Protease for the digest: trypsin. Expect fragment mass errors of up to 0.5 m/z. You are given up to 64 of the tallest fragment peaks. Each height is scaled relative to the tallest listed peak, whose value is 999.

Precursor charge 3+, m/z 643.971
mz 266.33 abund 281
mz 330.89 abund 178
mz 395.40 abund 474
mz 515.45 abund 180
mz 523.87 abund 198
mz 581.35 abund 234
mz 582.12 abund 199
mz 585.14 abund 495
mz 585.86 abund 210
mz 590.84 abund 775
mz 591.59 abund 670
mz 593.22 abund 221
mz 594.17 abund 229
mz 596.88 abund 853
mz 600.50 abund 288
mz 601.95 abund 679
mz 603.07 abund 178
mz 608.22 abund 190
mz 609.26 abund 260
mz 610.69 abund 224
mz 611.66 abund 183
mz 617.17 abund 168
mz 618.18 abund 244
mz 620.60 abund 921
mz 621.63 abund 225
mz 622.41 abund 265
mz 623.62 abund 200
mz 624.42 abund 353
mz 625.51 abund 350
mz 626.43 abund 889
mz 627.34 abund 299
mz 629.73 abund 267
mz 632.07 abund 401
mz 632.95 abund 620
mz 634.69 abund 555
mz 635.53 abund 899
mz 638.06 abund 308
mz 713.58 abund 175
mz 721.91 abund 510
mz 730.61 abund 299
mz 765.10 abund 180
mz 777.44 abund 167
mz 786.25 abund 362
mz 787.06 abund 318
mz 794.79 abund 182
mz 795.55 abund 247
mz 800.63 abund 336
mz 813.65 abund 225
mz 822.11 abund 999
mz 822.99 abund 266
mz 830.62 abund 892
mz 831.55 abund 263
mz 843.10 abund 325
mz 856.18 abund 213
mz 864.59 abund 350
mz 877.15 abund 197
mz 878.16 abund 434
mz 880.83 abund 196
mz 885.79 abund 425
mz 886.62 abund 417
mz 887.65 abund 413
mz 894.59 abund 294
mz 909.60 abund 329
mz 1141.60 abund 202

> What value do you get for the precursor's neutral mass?
It is 1928.891 Da, since (m/z − 1.00728) × 3 gives that value.

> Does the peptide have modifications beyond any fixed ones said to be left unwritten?
No modifications to list.

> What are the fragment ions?
266.33 [y4 2+]; 330.89 [y5 2+]; 395.40 [y6 2+]; 523.87 [y8 2+]; 581.35 [b6-H2O]; 596.88 [y14 3+]; 601.95 [y9 2+]; 620.60 [y15 3+]; 638.06 [precursor-H2O 3+]; 730.61 [y11 2+]; 765.10 [b13 2+]; 794.79 [y12 2+]; 830.62 [y13 2+]; 843.10 [b14 2+]; 894.59 [y14 2+]; 1141.60 [b10]

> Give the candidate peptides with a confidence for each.
AAQAEQERQEEEERAR
Match confidence: 99%

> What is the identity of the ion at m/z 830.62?
At m/z 830.62 the ion is y13 2+, which denotes the last 13 residues (AEQERQEEEERAR), charge 2+.

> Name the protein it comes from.
Troponin I (A0A8W8N5F5), residues 137 to 152; it is shared, with other genes numbering 5.

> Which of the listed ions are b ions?
b10, b13 and b14.